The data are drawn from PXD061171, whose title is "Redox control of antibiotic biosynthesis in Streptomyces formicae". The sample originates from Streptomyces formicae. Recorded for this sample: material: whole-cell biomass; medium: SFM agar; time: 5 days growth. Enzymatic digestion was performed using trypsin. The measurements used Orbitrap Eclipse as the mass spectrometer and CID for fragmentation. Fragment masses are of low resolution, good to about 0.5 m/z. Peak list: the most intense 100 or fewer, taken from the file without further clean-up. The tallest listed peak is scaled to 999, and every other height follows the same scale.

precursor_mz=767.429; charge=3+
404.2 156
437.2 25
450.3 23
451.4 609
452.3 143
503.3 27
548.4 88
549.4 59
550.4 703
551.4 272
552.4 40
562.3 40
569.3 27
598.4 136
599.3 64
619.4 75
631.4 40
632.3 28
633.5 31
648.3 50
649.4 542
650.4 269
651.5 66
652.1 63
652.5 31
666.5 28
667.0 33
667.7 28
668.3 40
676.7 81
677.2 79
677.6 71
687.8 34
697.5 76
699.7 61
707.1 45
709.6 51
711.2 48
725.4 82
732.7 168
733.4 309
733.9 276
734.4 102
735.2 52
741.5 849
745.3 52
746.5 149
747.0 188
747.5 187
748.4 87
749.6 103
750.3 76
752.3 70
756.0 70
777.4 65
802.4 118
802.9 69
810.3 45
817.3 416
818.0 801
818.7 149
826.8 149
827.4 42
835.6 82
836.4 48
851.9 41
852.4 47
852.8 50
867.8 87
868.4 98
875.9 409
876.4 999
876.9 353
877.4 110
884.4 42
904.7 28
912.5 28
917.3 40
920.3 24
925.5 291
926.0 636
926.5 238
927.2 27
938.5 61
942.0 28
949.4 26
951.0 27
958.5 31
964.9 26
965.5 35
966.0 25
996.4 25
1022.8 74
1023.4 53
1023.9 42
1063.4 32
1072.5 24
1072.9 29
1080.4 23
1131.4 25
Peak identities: {"451.4": "y1", "550.4": "y2", "649.4": "y3", "835.6": "y5", "404.2": "b1", "562.3": "b3", "938.5": "b7", "676.7": "b11++", "733.4": "b12++", "826.8": "b14++", "876.4": "b15++", "926.0": "b16++", "746.5": "y11-H2O++", "452.3": "y1 iso1", "551.4": "y2 iso1", "650.4": "y3 iso1"}
Possible sequences:
* [TMTpro]-VSAGDGFGNQDLSVVVK[TMTpro] [high]
Formula: C89[13C]14H168N22[15N]4O32
Calculated mass: 2299.2669 Da
Backbone bonds with an ion: 8 of 16
Protein: RND multidrug efflux transporter, Acriflavin resistance protein (KY5_2148c, A0A291Q6M6)
Location: 661-677
Residues whose order the peaks leave open: S2-A3, G4-F7, G8-D11, S13-V14